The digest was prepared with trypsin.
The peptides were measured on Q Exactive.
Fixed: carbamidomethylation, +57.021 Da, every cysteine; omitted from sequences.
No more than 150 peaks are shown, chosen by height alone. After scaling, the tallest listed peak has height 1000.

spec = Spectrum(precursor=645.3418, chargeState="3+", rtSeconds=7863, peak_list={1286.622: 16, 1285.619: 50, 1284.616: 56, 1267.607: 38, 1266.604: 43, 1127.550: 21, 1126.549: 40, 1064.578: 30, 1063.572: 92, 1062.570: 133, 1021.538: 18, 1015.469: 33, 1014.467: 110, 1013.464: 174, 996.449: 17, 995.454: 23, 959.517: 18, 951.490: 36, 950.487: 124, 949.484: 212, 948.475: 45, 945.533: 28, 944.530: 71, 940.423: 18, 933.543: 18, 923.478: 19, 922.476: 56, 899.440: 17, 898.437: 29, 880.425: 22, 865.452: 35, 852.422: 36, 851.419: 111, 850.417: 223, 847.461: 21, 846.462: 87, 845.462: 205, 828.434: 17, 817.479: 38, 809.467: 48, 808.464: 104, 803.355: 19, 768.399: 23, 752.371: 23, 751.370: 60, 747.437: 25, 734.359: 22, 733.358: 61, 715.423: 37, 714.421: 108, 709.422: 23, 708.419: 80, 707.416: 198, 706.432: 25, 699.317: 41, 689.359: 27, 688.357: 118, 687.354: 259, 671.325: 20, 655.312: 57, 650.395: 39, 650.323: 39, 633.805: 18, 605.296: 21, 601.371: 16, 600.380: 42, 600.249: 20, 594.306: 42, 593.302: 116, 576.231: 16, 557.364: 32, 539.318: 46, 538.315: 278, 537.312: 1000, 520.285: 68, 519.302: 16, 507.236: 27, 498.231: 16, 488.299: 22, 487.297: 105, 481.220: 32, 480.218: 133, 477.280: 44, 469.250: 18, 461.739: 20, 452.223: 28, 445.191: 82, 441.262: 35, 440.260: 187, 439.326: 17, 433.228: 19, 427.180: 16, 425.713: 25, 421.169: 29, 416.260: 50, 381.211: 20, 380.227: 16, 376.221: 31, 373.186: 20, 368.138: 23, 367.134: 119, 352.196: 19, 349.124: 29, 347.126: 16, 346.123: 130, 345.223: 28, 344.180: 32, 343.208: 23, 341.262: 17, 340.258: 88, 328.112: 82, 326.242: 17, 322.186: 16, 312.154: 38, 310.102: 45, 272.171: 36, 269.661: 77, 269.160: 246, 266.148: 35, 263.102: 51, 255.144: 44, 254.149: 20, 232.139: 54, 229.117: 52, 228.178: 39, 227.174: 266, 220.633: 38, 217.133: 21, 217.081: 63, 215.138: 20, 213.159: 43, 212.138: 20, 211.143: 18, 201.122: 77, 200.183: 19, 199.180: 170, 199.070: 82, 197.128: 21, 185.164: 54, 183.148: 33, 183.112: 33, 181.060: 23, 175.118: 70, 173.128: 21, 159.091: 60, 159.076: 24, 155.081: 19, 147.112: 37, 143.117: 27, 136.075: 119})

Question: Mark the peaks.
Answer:
175.118: y1
272.171: y2
343.208: y3
440.260: y4
220.633: y4++
537.312: y5
269.160: y5++
650.395: y6
707.416: y7
808.464: y8
367.134: b3
480.218: b4
593.302: b5
650.323: b6
751.370: b7
898.437: b8
1013.464: b9
507.236: b9++
1126.549: b10
1284.616: b12
255.144: y2-NH3
520.285: y5-NH3
349.124: b3-H2O
733.358: b7-H2O
880.425: b8-H2O
995.454: b9-H2O
498.231: b9-H2O++
605.296: b11-H2O++
1266.604: b12-H2O
633.805: b12-H2O++
452.223: a4
159.076: internal GT
183.148: internal IP-CO
197.128: internal LT-H2O
199.180: internal LL-CO
201.122: internal DL-CO
211.143: internal IP
215.138: internal LT
227.174: internal LL
229.117: internal DL
263.102: internal FD
266.148: internal PPA
421.169: internal GTFD
200.183: internal LL-CO isotope
228.178: internal LL isotope
269.661: y5++ isotope
368.138: b3 isotope
441.262: y4 isotope
481.220: b4 isotope
538.315: y5 isotope
539.318: y5 2nd isotope
594.306: b5 isotope
708.419: y7 isotope
709.422: y7 2nd isotope
734.359: b7-H2O isotope
752.371: b7 isotope
809.467: y8 isotope
899.440: b8 isotope
996.449: b9-H2O isotope
1014.467: b9 isotope
1015.469: b9 2nd isotope
1127.550: b10 isotope
1267.607: b12-H2O isotope
1285.619: b12 isotope
1286.622: b12 2nd isotope

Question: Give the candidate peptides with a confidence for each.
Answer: DNHLLGTFDLTGIPPAPR - 99%

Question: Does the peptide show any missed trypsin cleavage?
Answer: It has none.

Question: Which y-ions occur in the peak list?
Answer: y1, y2, y3, y4, y5, y6, y7 and y8.